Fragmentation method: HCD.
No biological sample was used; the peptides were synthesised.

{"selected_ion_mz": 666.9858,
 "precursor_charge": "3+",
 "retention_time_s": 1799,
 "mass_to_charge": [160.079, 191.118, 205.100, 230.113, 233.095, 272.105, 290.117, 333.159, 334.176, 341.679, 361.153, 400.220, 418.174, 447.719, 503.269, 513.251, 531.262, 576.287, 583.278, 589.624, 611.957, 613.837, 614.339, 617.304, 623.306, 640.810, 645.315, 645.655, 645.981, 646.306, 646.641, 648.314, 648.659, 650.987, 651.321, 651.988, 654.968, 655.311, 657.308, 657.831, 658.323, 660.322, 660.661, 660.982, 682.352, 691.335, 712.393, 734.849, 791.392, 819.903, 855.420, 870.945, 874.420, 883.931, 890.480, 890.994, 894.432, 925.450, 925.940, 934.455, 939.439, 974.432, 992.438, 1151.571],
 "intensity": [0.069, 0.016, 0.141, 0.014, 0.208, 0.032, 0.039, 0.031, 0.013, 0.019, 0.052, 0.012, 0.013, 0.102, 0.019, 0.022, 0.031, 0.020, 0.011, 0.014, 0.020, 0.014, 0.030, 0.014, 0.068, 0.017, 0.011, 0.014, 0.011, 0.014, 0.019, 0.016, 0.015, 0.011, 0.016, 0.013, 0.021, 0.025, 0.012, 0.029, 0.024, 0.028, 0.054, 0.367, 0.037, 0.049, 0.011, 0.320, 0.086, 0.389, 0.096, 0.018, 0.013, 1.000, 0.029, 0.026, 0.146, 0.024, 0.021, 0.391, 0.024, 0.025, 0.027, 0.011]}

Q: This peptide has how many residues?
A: 19 amino acid residues.

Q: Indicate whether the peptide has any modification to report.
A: No, none to report.

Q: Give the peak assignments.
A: 205.10 [a2], 230.11 [TGA internal], 233.10 [b2], 272.11 [b3-H2O], 290.12 [b3], 333.16 [a4], 341.68 [y5^2], 361.15 [b4], 418.17 [b5], 447.72 [y7^2], 513.25 [b6-H2O], 531.26 [b6], 576.29 [y10^2], 589.62 [y17^3], 623.31 [y18^3], 640.81 [y11^2], 660.98 [p-H2O^3], 682.35 [y5], 691.34 [y12^2], 734.85 [y13^2], 791.39 [y14^2], 819.90 [y15^2], 855.42 [y16^2], 883.93 [y17^2], 894.43 [y7], 925.45 [y18-H2O^2], 925.94 [y18-NH3^2], 934.46 [y18^2], 974.43 [b11-H2O], 992.44 [b11], 1151.57 [y10]

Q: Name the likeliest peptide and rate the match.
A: MTGAGISTESGIPDYRSEK
Estimated probability: 99%